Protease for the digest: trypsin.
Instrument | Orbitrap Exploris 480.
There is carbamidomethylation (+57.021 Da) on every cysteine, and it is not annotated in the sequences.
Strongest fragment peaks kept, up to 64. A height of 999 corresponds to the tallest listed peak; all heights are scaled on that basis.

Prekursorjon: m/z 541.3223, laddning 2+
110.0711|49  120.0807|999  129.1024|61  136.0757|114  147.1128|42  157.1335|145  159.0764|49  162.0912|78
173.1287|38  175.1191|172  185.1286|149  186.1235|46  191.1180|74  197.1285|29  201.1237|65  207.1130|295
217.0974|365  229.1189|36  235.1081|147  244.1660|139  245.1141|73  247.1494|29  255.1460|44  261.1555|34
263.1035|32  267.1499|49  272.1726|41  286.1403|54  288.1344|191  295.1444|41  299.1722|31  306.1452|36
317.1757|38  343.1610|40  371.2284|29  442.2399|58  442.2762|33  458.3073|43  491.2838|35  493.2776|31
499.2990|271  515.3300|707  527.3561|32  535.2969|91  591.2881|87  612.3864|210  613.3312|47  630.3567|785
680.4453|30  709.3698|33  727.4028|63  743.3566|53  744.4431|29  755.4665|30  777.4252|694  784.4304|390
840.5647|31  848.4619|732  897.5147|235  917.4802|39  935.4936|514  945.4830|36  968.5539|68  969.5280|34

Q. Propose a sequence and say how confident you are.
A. LALGDIGGIPR 0.99

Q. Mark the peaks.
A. 157.1335 -> a2 | 175.1191 -> y1 | 185.1286 -> b2 | 255.1460 -> y2-NH3 | 272.1726 -> y2 | 442.2762 -> y4 | 499.2990 -> y5 | 612.3864 -> y6 | 727.4028 -> y7 | 784.4304 -> y8 | 897.5147 -> y9 | 968.5539 -> y10

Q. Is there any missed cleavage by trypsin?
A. No missed cleavages.